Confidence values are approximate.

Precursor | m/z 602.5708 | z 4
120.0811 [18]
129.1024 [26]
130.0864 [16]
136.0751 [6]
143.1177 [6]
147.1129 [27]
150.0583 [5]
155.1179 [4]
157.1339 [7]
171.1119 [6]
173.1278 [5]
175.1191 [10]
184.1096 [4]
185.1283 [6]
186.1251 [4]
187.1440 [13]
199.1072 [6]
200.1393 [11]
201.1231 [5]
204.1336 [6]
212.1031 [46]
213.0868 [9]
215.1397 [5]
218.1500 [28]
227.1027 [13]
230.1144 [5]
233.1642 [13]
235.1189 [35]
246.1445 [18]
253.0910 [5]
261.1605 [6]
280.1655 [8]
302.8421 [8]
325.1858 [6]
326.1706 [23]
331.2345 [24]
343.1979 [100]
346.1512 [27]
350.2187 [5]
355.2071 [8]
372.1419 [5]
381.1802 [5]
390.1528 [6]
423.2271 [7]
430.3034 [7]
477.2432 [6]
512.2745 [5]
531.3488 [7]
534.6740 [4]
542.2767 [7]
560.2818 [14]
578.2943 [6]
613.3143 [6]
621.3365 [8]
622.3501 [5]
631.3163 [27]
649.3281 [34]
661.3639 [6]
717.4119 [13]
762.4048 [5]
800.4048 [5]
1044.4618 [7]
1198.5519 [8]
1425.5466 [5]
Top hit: HPELTAIPTRPFGGSEDATVLAK (high, 99%)
Matched intensity: 45% | Backbone bonds with an ion: 11 of 22 | Protein's organism: Proteus mirabilis | Stretches of unproven order: H1-P2, E3-L4, P8-E16, D17-A18
Peak assignments: 120.0811 = imm F, 129.1024 = y1-H2O+, 130.0864 = y1-NH3+, 147.1129 = y1+, 200.1393 = y2-H2O+, 201.1231 = y2-NH3+, 218.1500 = y2+, 235.1189 = b2+, 331.2345 = y3+, 346.1512 = b3-H2O+, 355.2071 = internal-PTR, 430.3034 = y4+, 477.2432 = b4+, 512.2745 = internal-PELTA, 531.3488 = y5+, 560.2818 = b5-H2O+, 578.2943 = b5+, 621.3365 = a6+, 631.3163 = b6-H2O+, 649.3281 = b6+, 717.4119 = y7+, 762.4048 = b7+

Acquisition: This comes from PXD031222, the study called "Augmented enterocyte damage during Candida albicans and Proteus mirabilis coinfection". The study covers Candida albicans and Proteus mirabilis HI4320. Conditions of this sample: strain: HI4320; medium: KBM cell culture medium; treatment: none (unconditioned medium); time: 5 h. Proteolysis: trypsin. The mass spectrometer was Q Exactive HF.